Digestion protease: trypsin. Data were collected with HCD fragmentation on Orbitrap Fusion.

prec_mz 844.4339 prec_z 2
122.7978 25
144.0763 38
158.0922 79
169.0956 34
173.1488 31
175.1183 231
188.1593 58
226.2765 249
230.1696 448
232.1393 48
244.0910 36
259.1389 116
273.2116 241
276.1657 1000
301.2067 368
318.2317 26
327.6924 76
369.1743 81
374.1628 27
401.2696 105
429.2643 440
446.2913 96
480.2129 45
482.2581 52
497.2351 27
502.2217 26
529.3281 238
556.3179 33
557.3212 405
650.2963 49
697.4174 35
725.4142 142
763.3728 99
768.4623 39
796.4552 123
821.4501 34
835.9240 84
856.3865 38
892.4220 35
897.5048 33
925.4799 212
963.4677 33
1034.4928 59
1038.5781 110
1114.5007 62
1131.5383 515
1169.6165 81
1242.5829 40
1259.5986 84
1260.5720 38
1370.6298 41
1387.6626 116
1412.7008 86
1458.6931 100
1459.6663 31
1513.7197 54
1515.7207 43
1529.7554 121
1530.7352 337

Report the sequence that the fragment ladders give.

Precursor m/z = 844.4339, charge = 2+, neutral mass = 1686.853 Da.

y ions read from the C-terminal end; the starting point is water plus a proton (19.018):
y1 175.1183: +156.1005 = R
y2 276.1657: +101.0474 = T
y 650.2963: +374.1306 = an unassigned stretch
y 763.3728: +113.0765 = L/I
y 892.4220: +129.0492 = E
y 1034.4928: +142.0708 = maybe A + A
y 1131.5383: +97.0455 = P
y 1259.5986: +128.0603 = Q
y 1387.6626: +128.0640 = Q
Interval from the last y ion to the full peptide (MH+): 300.20 = A with the terminal +229.16

From a start of one proton (1.007), the b ions read from the N-terminal end:
b1 301.2067: +300.1994 = A with the terminal +229.16
b2 429.2643: +128.0576 = Q
b3 557.3212: +128.0569 = Q
b5 725.4142: +168.0930 = a mass that would fit A + P
b6 796.4552: +71.0410 = A
b7 925.4799: +129.0247 = E
b8 1038.5781: +113.0982 = L/I
b9 1169.6165: +131.0384 = M
b11 1412.7008: +243.0843 = a mass that would fit D + Q, or E + N, or G + W
From the final b ion to the full peptide (MH+, water subtracted): 257.15 = a mass that would fit R + T

Given the precursor mass, the b ion at 725.4142 and the y ion at 1034.4928 break bonds that are 71.04 apart: A

That gives (tmt)-AQQPAAELM[243.0843]TR; these steps do not settle the rest. Read L as L or I.

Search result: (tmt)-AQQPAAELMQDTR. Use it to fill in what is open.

Gap 243.0843 -> QD (243.086)
Total: 1686.856 Da calculated, 1686.853 Da from the precursor.

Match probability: 99%
Assigned peaks:
- 175.1183: y1
- 276.1657: y2
- 650.2963: y5
- 763.3728: y6
- 892.4220: y7
- 1034.4928: y9
- 1131.5383: y10
- 1259.5986: y11
- 1387.6626: y12
- 301.2067: b1
- 429.2643: b2
- 557.3212: b3
- 725.4142: b5
- 796.4552: b6
- 925.4799: b7
- 1038.5781: b8
- 1169.6165: b9
- 1412.7008: b11
- 158.0922: y1-NH3
- 259.1389: y2-NH3
- 374.1628: y3-NH3
- 502.2217: y4-NH3
- 1242.5829: y11-NH3
- 1370.6298: y12-NH3
- 273.2116: a1
- 401.2696: a2
- 529.3281: a3
- 697.4174: a5
- 835.9240: prec-NH3++
- 169.0956: internal PA
- 244.0910: internal QD
- 369.1743: internal PAAE
- 482.2581: internal PAAEL
- 230.1696: whole tag